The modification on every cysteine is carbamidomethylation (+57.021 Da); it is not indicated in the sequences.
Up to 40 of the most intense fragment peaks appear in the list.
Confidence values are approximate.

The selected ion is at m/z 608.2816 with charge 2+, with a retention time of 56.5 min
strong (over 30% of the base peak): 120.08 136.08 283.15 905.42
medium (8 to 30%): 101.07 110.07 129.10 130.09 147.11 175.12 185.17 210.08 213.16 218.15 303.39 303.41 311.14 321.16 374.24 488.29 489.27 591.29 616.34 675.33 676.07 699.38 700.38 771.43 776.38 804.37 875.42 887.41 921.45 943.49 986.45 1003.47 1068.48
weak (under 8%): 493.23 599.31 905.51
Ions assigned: [(101.07, "imm(Q)"), (120.08, "imm(F)"), (129.10, "y1-H2O"), (130.09, "y1-NH3"), (136.08, "imm(Y)"), (147.11, "y1"), (218.15, "y2"), (283.15, "a2"), (311.14, "b2"), (374.24, "y4"), (488.29, "y5"), (599.31, "y6-NH3"), (616.34, "y6"), (776.38, "y7"), (887.41, "y8-H2O"), (905.42, "y8"), (1068.48, "y9")]
Sequence: FYECQNGVAK - 99%
Modified residues: only the fixed ones
Formula: C53H78N14O17S
Share of listed intensity explained: 61%
Cleavages seen: 8 of 9
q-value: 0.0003
Protein's organism: Drosophila melanogaster

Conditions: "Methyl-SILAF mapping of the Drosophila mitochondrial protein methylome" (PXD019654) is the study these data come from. Sample species: Drosophila melanogaster. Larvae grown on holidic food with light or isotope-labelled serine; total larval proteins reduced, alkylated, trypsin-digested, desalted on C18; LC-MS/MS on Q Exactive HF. The peptides come from proteins digested with trypsin. How were the ions fragmented? By HCD.